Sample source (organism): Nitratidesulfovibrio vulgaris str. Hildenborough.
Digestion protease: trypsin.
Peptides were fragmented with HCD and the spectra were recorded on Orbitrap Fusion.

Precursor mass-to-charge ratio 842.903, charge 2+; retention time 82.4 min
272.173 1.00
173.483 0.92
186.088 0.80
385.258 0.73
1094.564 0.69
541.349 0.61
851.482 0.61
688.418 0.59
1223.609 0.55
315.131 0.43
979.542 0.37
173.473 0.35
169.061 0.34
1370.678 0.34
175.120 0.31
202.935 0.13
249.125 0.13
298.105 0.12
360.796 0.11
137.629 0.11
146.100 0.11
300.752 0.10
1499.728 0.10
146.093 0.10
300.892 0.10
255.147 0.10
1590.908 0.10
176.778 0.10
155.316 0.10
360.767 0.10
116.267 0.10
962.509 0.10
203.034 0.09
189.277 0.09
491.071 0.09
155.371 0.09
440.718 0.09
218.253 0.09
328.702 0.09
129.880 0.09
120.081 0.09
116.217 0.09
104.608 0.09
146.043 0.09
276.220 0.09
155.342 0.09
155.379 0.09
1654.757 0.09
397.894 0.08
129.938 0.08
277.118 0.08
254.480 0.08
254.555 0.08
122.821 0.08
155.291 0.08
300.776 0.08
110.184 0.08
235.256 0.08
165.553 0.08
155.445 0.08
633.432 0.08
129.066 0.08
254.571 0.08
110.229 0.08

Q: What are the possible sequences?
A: GQEFEDQYFGVIPR
Posterior probability: 99%
Runners-up: -

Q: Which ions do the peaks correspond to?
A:
imm. F	120.081
b2-NH3	169.061
y1	175.120
b2	186.088
internal EF-CO	249.125
y2-NH3	255.147
y2	272.173
internal EF	277.118
b3-NH3	298.105
b3	315.131
y3	385.258
y5	541.349
y6	688.418
y7	851.482
y8-NH3	962.509
y8	979.542
y9	1094.564
y10	1223.609
y11	1370.678
y12	1499.728

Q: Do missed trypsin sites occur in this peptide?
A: No missed sites.